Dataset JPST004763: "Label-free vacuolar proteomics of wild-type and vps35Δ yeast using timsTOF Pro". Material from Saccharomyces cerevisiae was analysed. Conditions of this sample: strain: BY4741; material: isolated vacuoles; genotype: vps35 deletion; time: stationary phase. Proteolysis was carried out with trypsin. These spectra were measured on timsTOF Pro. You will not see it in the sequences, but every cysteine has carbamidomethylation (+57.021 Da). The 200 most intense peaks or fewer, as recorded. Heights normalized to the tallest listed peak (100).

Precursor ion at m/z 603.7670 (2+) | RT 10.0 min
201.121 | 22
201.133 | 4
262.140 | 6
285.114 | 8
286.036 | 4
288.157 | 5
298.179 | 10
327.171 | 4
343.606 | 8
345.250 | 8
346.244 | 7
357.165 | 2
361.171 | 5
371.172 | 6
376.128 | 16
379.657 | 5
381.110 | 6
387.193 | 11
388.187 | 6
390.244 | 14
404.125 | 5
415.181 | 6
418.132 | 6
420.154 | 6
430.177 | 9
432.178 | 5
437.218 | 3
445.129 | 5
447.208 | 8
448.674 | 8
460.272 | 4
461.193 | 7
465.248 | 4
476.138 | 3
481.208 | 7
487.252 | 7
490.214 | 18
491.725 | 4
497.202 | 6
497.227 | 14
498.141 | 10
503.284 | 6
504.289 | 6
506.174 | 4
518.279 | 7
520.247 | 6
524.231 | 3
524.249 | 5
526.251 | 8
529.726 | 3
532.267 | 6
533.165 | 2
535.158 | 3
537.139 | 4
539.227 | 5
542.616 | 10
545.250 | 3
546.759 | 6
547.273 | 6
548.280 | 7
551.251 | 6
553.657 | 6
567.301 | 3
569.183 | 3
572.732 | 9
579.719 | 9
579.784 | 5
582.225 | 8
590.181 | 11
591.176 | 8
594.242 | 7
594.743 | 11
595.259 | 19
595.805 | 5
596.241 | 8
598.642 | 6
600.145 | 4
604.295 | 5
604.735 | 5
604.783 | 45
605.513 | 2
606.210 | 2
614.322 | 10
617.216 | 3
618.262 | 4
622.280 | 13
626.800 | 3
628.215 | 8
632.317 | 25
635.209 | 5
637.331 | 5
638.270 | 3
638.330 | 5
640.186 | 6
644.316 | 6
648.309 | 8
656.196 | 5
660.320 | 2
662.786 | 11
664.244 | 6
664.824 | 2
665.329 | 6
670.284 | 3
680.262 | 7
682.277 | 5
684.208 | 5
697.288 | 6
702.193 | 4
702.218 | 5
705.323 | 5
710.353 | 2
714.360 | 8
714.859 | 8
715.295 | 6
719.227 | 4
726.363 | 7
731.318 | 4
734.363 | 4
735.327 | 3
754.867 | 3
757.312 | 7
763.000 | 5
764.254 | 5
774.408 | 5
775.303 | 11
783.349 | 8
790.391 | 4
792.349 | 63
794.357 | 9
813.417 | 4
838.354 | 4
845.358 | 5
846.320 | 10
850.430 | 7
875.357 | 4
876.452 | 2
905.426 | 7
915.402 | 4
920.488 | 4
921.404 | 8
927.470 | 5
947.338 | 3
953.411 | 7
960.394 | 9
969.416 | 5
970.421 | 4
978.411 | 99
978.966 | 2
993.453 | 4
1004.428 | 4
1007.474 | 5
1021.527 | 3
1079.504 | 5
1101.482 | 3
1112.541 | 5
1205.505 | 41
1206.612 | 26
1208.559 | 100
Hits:
1) DIGECENEIK (99%)
PTMs: only the fixed ones
Monoisotopic mass: 1205.5234 Da
Precursor error: -3.3 ppm
Backbone bonds with an ion: 6 of 9
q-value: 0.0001
Measured neutral mass: 1205.519 Da
Order taken from the database: D1-I2, N7-E8, I9-K10
Fragment matches: 201.121 -> a2; 415.181 -> b4; 461.193 -> y7²⁺; 481.208 -> y8-NH3²⁺; 503.284 -> y4; 533.165 -> internal ECEN; 595.259 -> p-NH3²⁺; 614.322 -> y5-H2O; 632.317 -> y5; 792.349 -> y6; 921.404 -> y7; 947.338 -> b8; 960.394 -> y8-H2O; 978.411 -> y8